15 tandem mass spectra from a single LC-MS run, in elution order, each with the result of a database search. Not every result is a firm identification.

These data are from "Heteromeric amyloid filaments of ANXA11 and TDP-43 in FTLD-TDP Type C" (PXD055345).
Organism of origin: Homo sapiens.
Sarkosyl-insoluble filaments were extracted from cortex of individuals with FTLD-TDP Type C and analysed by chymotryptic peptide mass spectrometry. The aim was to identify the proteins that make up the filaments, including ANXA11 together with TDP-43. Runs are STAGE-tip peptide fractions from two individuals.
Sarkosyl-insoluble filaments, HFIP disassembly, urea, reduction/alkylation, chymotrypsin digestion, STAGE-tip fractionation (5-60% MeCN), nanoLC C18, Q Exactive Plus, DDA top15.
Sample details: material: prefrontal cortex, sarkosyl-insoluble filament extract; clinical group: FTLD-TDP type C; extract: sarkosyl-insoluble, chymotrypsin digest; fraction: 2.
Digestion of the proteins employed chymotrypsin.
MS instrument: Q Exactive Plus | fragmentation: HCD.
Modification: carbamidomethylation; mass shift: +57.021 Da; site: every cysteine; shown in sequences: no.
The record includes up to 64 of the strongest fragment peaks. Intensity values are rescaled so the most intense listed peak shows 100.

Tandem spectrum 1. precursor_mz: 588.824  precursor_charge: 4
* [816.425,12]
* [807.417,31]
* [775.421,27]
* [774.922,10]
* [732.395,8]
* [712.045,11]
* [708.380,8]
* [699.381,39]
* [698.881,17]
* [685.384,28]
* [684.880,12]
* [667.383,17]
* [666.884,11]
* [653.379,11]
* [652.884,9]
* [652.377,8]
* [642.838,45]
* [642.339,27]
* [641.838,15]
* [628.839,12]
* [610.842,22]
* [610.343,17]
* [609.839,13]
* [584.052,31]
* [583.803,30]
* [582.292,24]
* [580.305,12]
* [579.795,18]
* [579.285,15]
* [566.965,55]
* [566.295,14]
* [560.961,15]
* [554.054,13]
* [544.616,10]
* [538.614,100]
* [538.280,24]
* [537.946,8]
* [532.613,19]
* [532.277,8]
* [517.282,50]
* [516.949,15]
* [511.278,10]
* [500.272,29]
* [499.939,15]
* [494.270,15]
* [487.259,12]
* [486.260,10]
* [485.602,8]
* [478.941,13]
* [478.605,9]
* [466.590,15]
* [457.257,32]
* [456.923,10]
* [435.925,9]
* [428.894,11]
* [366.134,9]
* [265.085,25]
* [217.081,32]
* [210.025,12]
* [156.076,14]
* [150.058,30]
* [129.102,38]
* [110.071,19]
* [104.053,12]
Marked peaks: none
Possible sequences: unknown

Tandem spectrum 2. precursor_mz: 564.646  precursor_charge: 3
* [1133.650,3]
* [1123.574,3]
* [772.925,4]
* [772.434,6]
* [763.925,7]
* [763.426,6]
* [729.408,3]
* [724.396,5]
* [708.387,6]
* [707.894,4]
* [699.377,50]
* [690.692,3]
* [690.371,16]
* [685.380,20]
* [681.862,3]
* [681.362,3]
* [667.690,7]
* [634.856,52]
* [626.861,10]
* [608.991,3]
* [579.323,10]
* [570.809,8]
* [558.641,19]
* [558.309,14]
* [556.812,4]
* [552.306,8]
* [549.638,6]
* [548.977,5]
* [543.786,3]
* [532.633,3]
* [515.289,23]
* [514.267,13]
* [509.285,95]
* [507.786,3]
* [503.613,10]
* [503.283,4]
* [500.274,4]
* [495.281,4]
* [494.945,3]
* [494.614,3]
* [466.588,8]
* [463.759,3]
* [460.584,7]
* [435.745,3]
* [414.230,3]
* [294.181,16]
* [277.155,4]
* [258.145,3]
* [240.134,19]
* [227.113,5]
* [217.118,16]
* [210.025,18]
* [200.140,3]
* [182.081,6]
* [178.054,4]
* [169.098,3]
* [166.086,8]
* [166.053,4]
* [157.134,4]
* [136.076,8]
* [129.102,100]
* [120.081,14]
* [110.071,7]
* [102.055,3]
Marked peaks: none
Possible sequences: no confident match

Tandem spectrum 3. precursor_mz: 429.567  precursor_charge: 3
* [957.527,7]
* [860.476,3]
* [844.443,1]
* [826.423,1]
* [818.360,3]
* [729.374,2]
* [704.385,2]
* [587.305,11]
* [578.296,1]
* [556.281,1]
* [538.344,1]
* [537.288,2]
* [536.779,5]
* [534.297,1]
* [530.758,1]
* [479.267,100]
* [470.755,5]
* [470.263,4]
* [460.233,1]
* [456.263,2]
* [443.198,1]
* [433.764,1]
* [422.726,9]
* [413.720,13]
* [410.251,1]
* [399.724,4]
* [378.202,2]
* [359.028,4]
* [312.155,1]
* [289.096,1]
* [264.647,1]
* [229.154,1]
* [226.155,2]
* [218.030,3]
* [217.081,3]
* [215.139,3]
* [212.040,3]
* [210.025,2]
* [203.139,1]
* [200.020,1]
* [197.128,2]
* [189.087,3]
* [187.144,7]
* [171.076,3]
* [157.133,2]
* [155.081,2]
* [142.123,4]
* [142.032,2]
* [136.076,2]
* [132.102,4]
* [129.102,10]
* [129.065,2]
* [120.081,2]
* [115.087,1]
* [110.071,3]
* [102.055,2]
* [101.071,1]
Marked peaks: y1+ +L = 132.102; y2+ +A = 203.139; y6+ = 704.385; y8+ +GV = 860.476; y9+ +P = 957.527; y9++ = 479.267; y10++ +D = 536.779; y11++ +T = 587.305; b2+ +IT = 215.139; b11++ = 578.296; y9-NH3++ = 470.755; b2-H2O+ = 197.128; b3-H2O+ = 312.155; a2+ = 187.144; internal GA-CO = 101.071; internal GA = 129.065; internal PG = 155.081; internal TD-CO = 189.087; internal TD = 217.081; internal CGA = 289.096; internal PGVR = 410.251; internal PGVRK = 538.344
Possible sequences:
- ITDPGVRKCGAL, confident, 98%

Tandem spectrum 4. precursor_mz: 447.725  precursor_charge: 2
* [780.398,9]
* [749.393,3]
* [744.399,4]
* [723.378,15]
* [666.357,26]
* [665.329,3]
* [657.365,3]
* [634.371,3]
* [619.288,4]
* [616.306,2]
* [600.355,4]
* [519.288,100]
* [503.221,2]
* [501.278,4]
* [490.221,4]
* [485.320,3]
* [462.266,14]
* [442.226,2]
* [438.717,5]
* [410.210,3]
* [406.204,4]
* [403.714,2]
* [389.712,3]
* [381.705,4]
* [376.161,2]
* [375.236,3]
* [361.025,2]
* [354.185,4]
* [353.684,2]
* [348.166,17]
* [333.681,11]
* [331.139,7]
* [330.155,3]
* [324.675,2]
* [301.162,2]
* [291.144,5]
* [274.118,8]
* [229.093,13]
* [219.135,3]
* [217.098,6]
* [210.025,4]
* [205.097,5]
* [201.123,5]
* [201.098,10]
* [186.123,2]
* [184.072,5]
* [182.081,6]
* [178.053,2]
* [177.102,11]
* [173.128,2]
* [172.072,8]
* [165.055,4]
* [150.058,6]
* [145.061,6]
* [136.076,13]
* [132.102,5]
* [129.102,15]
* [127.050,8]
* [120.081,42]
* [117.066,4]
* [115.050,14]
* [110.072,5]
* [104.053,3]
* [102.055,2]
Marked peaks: y1+ +L = 132.102; y2+ +S = 219.135; y3+ +R = 375.236; y4+ +S = 462.266; y5+ +G = 519.288; y6+ +F = 666.357; y6++ = 333.681; y7+ +G = 723.378; y8+ +G = 780.398; b2+ +GG = 115.050; b3+ +G = 172.072; b4+ +G = 229.093; b5+ +F = 376.161; y2-H2O+ = 201.123; y5-H2O+ = 501.278; y6-H2O++ = 324.675; y9-H2O++ = 410.210; a4+ = 201.098; a5+ = 348.166; parent-H2O++ = 438.717; internal GS-CO = 117.066; internal GS-H2O = 127.050; internal GS = 145.061; internal GF-CO = 177.102; internal GF = 205.097; internal GSR = 301.162; imm F = 120.081
Possible sequences:
- GGGGFGSRSL, confident, 99%

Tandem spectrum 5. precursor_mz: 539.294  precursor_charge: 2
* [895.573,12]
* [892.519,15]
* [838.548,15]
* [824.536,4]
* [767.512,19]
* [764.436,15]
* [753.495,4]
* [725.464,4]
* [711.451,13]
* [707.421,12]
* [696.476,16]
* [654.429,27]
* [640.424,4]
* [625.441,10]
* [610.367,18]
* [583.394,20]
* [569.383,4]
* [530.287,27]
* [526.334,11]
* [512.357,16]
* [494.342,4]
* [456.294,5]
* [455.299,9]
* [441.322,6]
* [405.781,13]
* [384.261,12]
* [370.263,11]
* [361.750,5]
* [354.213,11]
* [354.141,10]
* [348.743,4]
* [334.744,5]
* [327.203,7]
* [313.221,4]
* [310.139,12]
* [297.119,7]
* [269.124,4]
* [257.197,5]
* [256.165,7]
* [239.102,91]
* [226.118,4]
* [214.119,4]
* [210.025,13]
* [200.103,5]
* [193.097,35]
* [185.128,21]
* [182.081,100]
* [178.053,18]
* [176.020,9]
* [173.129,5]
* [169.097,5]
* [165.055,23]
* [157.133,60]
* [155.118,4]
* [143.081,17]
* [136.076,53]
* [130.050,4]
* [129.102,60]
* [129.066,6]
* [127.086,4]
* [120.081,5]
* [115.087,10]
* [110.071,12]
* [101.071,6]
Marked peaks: y4+ = 456.294; y6+ +PG = 610.367; y7+ +P = 707.421; y7++ = 354.213; y8+ +G = 764.436; y2-H2O+ = 185.128; b4-NH3+ = 297.119; b5-NH3+ = 354.141; a1+ = 101.071; parent-H2O++ = 530.287
Possible sequences:
- QGGAGPPGPRAL, fairly confident, 90%

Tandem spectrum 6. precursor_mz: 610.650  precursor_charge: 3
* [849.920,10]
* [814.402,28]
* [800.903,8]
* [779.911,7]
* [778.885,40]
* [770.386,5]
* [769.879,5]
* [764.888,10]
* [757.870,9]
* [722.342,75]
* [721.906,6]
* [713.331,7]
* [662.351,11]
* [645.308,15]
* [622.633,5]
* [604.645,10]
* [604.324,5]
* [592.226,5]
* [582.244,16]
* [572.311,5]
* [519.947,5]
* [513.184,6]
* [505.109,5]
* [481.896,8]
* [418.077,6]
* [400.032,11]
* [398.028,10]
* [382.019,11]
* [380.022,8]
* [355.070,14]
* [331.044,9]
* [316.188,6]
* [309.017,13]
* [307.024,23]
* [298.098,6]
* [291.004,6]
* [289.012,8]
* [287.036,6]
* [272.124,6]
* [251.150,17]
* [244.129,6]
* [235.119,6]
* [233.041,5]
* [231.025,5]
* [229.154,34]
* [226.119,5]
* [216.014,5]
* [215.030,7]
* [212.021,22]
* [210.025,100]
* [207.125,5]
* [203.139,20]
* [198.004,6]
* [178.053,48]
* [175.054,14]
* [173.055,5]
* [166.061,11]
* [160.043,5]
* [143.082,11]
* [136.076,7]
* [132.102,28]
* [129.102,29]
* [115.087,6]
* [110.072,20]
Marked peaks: y1+ +L = 132.102; y2+ +A = 203.139; b2+ +IH = 251.150; b11++ = 645.308; b13++ +PG = 722.342; b14++ +I = 778.885; b15++ +A = 814.402; b16++ +A = 849.920; b13-H2O++ = 713.331; b14-H2O++ = 769.879; parent-H2O+++ = 604.645; imm H = 110.072; b14-H2O++ iso1 = 770.386
Possible sequences:
- IHKKCHSEPDGPGIAAL, fairly confident, 90%

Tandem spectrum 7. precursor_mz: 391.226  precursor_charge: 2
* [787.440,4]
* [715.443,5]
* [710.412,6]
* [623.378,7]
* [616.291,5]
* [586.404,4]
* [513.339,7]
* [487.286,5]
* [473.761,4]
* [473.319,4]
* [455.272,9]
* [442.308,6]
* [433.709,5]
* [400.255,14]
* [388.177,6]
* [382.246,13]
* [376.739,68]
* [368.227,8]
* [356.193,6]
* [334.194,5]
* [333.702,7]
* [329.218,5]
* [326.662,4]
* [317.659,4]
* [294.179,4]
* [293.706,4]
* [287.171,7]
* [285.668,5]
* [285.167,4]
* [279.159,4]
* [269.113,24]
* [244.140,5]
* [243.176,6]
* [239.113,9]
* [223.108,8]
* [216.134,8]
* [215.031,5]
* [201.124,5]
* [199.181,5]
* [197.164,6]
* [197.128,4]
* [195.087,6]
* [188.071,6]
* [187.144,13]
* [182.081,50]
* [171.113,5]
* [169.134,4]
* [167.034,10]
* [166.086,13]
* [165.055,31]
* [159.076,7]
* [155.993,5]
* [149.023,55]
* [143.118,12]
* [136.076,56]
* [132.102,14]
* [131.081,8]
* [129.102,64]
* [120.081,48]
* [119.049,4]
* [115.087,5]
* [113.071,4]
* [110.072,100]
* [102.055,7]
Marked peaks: y1+ +Y = 182.081; y2+ +S = 269.113; y5+ +KII = 623.378; y6+ +S = 710.412; b2+ +AS = 159.076; b3+ +K = 287.171; b4+ +I = 400.255; b5+ +I = 513.339; b4-H2O+ = 382.246; a2+ = 131.081; internal SKI = 329.218; imm Y = 136.076
Possible sequences:
- ASKIISY, fairly confident, 95%

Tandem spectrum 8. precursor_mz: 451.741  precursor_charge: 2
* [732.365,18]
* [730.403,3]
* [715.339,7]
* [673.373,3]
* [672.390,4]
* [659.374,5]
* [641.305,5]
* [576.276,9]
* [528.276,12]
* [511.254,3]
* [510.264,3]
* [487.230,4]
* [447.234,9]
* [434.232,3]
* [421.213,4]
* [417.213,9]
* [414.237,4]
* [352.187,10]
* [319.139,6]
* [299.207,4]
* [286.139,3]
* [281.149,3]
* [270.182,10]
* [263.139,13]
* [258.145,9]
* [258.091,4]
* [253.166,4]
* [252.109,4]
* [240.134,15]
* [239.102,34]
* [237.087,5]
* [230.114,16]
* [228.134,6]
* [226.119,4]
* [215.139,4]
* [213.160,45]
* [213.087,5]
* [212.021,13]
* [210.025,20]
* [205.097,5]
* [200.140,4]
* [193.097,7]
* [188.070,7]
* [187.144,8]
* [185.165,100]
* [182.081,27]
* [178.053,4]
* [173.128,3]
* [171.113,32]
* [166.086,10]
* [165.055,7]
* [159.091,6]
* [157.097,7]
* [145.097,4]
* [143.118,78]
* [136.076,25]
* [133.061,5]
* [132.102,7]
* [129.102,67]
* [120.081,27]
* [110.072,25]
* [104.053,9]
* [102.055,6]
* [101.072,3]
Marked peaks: y1+ +W = 205.097; y2+ +N = 319.139; y3+ +K = 447.234; y4+ +E = 576.276; y6+ +GV = 732.365; b2+ +AV = 171.113; b3+ +G = 228.134; y6-NH3+ = 715.339; a2+ = 143.118; a3+ = 200.140; internal GVE = 286.139; internal GVEK = 414.237; imm E = 102.055; imm W = 159.091
Possible sequences:
- AVGVEKNW, fairly confident, 95%

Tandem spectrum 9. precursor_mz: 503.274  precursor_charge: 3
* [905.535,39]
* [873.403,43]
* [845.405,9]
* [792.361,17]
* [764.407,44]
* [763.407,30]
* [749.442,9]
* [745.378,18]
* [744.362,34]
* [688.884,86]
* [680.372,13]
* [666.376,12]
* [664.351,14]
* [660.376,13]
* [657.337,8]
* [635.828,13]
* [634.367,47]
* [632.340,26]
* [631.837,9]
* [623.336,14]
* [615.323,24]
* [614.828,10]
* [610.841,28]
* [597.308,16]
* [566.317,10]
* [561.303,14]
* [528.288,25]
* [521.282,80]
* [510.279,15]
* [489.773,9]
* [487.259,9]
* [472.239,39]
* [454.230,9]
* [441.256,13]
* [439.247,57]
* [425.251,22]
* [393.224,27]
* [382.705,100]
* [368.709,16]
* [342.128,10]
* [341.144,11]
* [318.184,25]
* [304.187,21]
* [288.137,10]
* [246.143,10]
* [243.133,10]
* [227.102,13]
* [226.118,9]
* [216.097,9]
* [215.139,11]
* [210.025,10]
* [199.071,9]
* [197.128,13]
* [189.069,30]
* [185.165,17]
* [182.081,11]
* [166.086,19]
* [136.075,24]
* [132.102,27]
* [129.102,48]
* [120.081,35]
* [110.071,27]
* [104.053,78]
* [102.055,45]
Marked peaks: none
Possible sequences: none found
Seems to contain ions of: VRNASSEEIQRAF, 3+, precursor 502.93. Ions: y1+ = 166.086; y3+ = 393.224; b4+ = 441.256; y4+ = 521.282; b5+ = 528.288; b6+ = 615.323; y5+ = 634.367; b7+ = 744.362; y6+ = 763.407; b8+ = 873.403

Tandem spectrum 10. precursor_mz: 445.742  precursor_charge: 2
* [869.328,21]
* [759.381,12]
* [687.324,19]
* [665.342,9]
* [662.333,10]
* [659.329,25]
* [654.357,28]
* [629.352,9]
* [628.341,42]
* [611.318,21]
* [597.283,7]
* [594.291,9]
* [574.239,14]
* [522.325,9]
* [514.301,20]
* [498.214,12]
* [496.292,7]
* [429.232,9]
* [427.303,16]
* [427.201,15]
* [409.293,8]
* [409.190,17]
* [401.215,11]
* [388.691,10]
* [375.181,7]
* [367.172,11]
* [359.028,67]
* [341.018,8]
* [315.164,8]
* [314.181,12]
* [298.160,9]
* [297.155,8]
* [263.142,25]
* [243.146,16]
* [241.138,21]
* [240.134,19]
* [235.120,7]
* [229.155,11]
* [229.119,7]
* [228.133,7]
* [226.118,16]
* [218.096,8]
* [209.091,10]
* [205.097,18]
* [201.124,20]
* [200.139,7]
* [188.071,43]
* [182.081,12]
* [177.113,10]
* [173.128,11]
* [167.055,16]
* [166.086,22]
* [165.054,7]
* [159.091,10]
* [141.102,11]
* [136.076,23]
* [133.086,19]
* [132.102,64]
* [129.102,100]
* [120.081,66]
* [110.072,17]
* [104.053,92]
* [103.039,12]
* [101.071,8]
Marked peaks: y1+ +L = 132.102; y2+ +M = 263.142; b2+ +NK = 243.146; b3+ +A = 314.181; b4+ +S = 401.215; b5+ +I = 514.301; b6+ +N = 628.341; b7+ +M = 759.381; b2-NH3+ = 226.118; b3-NH3+ = 297.155; b5-H2O+ = 496.292; b6-NH3+ = 611.318; internal SIN = 315.164; imm M = 104.053
Possible sequences:
- NKASINML, fairly confident, 95%

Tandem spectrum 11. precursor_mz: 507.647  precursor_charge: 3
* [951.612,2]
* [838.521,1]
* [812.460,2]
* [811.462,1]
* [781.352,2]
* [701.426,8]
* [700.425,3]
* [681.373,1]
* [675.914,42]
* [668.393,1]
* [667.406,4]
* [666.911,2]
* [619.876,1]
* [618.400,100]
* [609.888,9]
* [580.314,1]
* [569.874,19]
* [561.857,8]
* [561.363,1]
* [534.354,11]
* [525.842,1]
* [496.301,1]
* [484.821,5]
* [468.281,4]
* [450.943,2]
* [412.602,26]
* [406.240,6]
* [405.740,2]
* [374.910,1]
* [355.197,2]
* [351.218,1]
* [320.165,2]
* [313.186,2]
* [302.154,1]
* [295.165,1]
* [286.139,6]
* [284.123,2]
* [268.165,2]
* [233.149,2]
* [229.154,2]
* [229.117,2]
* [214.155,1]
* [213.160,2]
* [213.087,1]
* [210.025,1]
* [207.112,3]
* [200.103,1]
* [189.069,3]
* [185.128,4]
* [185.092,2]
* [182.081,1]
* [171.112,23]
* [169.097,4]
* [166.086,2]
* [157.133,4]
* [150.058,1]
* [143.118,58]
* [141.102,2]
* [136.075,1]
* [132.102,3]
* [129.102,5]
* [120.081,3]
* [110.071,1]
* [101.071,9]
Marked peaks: y1+ +L = 132.102; y2+ +P = 229.154; y8++ = 484.821; y9++ +V = 534.354; y10++ +A = 569.874; y11++ +P = 618.400; y11+++ = 412.602; y12++ +D = 675.914; y12+++ = 450.943; b2+ +GL = 171.112; b3+ +D = 286.139; y7-NH3+ = 838.521; y8-NH3+ = 951.612; y9-NH3++ = 525.842; y10-NH3++ = 561.363; y11-NH3++ = 609.888; y12-H2O++ = 666.911; y12-NH3++ = 667.406; a2+ = 143.118; internal PA-CO = 141.102; internal PA = 169.097; internal SP = 185.092; internal DP = 213.087; internal VI = 213.160; internal LD = 229.117; internal PAV = 268.165; internal DPA = 284.123
Possible sequences:
- GLDPAVIKVRRSPL, confident, 99%

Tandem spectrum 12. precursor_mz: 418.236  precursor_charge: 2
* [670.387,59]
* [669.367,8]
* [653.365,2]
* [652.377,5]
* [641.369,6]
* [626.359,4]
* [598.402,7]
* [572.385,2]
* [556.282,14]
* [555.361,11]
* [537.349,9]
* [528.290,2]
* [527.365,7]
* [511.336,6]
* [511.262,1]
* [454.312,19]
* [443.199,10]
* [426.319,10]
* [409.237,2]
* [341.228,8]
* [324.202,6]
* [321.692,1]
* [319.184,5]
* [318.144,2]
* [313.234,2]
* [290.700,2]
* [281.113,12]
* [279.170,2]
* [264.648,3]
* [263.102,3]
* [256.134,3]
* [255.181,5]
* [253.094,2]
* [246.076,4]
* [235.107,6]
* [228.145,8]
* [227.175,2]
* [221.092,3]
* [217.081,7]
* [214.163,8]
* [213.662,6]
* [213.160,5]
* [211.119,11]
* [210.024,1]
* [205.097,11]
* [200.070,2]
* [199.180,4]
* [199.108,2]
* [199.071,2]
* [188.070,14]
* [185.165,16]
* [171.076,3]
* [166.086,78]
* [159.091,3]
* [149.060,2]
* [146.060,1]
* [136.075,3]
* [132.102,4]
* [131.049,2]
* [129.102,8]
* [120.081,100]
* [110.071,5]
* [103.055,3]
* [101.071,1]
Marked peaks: y1+ +F = 166.086; y2+ +D = 281.113; b2+ +AR = 228.145; b3+ +L = 341.228; b4+ +L = 454.312; b5+ +T = 555.361; b6+ +D = 670.387; y2-H2O+ = 263.102; b2-NH3+ = 211.119; b3-NH3+ = 324.202; b5-H2O+ = 537.349; b6-H2O+ = 652.377; b6-NH3+ = 653.365; a3+ = 313.234; a4+ = 426.319; a5+ = 527.365; internal TD-H2O = 199.071; internal LL-CO = 199.180; internal TD = 217.081; internal LL = 227.175; imm F = 120.081
Possible sequences:
- ARLLTDF, fairly confident, 90%

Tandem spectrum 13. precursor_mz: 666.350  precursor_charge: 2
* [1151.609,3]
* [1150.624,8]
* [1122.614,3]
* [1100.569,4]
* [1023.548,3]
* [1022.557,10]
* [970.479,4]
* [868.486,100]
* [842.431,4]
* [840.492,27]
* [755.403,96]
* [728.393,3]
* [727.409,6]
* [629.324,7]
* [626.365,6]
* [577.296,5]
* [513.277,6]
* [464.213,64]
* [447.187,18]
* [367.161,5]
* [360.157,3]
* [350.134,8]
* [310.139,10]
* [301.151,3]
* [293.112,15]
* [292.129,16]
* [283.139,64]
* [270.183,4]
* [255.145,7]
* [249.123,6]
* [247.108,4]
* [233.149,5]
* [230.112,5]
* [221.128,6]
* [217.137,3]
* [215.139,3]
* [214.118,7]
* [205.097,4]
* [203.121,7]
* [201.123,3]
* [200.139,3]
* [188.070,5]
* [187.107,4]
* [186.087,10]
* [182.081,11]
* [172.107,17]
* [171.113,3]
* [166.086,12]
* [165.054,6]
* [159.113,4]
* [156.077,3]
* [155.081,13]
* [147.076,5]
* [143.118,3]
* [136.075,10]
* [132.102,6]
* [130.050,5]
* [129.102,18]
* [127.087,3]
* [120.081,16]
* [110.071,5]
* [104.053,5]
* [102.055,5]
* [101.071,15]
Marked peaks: y1+ +Y = 182.081; y2+ +Q = 310.139; y3+ +G = 367.161; y4+ +P = 464.213; y5+ +I = 577.296; b4+ = 513.277; b5+ +L = 626.365; b6+ +E = 755.403; b7+ +I = 868.486; b9+ +PG = 1022.557; b10+ +Q = 1150.624; y2-H2O+ = 292.129; y2-NH3+ = 293.112; y3-NH3+ = 350.134; y4-NH3+ = 447.187; a6+ = 727.409; a7+ = 840.492; internal PG-CO = 127.087; internal PG = 155.081; internal GQ = 186.087; internal PGQ = 283.139; imm Q = 101.071; imm E = 102.055; imm Y = 136.075
Possible sequences:
- LRNELEIPGQY, confident, 99%

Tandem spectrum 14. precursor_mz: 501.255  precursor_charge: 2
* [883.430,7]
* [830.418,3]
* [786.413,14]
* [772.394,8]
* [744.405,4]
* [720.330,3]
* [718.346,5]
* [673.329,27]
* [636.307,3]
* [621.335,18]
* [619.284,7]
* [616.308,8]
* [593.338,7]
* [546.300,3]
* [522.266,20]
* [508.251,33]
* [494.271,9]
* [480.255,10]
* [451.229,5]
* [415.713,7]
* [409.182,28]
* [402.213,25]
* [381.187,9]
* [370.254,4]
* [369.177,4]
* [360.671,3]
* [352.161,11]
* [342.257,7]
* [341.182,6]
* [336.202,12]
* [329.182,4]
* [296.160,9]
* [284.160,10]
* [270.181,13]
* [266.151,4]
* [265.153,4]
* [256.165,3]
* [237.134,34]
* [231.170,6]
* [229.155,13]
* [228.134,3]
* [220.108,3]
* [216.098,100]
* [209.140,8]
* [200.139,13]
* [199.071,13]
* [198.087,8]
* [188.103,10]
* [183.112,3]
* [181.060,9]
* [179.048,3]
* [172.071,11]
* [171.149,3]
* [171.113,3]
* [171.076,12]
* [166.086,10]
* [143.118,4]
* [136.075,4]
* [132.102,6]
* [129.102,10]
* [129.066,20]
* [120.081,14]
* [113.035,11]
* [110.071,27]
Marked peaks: y1+ +F = 166.086; y2+ +V = 265.153; y3+ +H = 402.213; y5+ +DV = 616.308; y6+ +G = 673.329; y7+ +L = 786.413; b2+ +TN = 216.098; b3+ +L = 329.182; y8-NH3+ = 883.430; b2-H2O+ = 198.087; b2-NH3+ = 199.071; b7-NH3+ = 720.330; b7-NH3++ = 360.671; a2+ = 188.103; internal VHV = 336.202; internal DVH = 352.161; internal GDVH = 409.182; internal DVHV = 451.229; imm H = 110.071; imm F = 120.081
Possible sequences:
- TNLGDVHVF, fairly confident, 95%

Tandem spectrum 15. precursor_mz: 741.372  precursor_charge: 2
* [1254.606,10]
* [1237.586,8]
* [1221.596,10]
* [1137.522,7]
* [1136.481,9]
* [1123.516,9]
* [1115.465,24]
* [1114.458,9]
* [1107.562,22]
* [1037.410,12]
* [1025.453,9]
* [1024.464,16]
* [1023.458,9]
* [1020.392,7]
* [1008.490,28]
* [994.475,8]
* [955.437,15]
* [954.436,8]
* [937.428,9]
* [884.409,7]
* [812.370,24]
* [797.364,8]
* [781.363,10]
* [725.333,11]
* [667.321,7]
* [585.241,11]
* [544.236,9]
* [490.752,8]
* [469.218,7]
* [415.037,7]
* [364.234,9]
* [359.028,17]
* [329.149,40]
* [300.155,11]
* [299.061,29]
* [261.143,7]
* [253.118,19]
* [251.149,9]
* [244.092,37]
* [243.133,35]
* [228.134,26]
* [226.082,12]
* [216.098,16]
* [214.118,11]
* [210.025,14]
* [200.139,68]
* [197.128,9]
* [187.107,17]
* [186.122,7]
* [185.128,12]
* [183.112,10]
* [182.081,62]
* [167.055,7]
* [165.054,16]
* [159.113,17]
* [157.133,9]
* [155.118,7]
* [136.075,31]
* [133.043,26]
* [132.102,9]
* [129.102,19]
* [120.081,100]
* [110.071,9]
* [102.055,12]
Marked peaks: y1+ +L = 132.102; y2+ +E = 261.143; y11+ = 1254.606; b2+ +NL = 228.134; b6+ = 725.333; b7+ +S = 812.370; b9+ +PV = 1008.490; b10+ +V = 1107.562; b11+ +N = 1221.596; y2-H2O+ = 243.133; y11-NH3+ = 1237.586; b12-NH3++ = 667.321; a2+ = 200.139; imm E = 102.055; imm H = 110.071; imm C(cam) = 133.043
Possible sequences:
- NLSCIHSPVVNEL, confident, 98%